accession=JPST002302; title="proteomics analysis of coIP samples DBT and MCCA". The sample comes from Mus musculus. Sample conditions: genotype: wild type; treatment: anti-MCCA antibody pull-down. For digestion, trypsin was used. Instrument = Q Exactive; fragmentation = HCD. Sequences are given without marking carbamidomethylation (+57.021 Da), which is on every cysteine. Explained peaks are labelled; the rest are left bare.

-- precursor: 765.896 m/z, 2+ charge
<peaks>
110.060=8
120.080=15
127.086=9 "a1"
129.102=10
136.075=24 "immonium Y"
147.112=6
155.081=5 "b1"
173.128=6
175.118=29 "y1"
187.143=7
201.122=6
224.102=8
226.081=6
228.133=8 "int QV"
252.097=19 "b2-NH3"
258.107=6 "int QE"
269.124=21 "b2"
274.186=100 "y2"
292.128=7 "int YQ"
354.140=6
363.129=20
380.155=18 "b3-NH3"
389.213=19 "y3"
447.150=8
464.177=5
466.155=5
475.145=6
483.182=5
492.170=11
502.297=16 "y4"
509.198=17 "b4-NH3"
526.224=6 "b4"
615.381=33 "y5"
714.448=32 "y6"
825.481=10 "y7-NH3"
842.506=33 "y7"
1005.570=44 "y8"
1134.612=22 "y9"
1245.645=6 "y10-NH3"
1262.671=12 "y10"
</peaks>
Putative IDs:
1. [Delta:H(2)C(2)]-QNQEYQVLLDVR - probable, 85%
Modifications: an acetaldehyde adduct on the N-terminus
Calculated mass: 1529.7838 Da
Explained intensity: 78%